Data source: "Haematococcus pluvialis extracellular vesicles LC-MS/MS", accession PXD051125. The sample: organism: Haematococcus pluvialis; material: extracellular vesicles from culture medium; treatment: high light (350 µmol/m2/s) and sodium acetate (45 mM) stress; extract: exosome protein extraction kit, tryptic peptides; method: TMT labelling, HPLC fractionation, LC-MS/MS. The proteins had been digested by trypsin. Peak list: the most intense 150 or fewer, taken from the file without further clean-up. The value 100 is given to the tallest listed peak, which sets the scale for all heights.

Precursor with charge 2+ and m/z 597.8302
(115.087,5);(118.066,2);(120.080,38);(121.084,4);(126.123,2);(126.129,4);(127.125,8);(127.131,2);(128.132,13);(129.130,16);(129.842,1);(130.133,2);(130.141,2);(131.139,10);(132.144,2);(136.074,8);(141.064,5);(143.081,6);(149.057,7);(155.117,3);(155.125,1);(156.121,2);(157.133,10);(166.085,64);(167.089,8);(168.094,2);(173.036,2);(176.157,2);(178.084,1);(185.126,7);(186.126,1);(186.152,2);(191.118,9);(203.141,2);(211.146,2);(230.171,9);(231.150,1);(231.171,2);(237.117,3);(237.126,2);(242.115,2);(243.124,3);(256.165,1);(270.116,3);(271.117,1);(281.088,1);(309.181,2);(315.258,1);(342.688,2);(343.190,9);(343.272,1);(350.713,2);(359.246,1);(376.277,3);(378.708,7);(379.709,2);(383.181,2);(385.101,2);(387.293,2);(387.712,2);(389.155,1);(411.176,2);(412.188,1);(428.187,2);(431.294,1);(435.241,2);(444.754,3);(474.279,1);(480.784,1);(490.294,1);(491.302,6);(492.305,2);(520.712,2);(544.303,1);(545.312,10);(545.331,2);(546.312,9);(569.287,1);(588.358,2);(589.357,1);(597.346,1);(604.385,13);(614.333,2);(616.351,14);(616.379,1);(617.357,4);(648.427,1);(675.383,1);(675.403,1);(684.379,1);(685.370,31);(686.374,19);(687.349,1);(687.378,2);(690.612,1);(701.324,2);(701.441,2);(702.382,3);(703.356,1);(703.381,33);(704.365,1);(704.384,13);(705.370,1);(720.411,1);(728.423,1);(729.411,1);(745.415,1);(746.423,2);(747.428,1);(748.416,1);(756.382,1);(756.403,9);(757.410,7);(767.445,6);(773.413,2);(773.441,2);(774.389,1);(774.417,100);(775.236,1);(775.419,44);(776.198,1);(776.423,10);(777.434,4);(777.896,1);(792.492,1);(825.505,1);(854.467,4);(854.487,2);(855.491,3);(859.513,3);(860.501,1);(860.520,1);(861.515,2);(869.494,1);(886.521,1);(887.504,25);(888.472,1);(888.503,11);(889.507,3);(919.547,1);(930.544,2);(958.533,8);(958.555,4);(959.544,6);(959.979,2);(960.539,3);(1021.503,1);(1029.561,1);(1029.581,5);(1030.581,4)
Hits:
1. (tmt)-ISDASALAAF - high
Mods: a TMT 6/10/11-plex tag on the N-terminus
Chemical formula: C51[13C]4H88N11[15N]O17
Calculated monoisotopic mass: 1193.6495 Da
Intensity explained: 70%
Protein: protein disulfide-isomerase (HaLaN_25898, A0A699ZX91)
Protein positions: 165-174
Measured neutral mass: 1193.646 Da
Specificity: one end was not made by the enzyme
Order not fixed by the main ion series: I1-D3
Peak assignments: 166.09 (y1), 237.13 (y2), 545.31 (b3), 616.35 (b4), 703.38 (b5), 774.42 (b6), 887.50 (b7), 958.53 (b8), 1029.58 (b9), 685.37 (b5-H2O), 756.40 (b6-H2O), 869.49 (b7-H2O), 315.26 (a1), 588.36 (a4), 675.38 (a5), 746.42 (a6), 859.51 (a7), 930.54 (a8), 115.09 (internal-AA-CO), 143.08 (internal-AA), 256.17 (internal-ALA), 120.08 (imm F), 230.17 (cleaved tag), 126.12 (tag reporter), 126.13 (tag reporter), 127.13 (tag reporter), 127.13 (tag reporter), 128.13 (tag reporter), 129.13 (tag reporter), 130.13 (tag reporter), 130.14 (tag reporter), 131.14 (tag reporter), 121.08 (imm F iso1), 132.14 (tag reporter iso1), 167.09 (y1 iso1), 168.09 (y1 iso2), 589.36 (a4 iso1), 617.36 (b4 iso1), 686.37 (b5-H2O iso1), 687.38 (b5-H2O iso2), 704.38 (b5 iso1), 747.43 (a6 iso1), 757.41 (b6-H2O iso1), 775.42 (b6 iso1), 776.42 (b6 iso2), 860.52 (a7 iso1), 888.50 (b7 iso1), 889.51 (b7 iso2), 959.54 (b8 iso1), 960.54 (b8 iso2), 1030.58 (b9 iso1)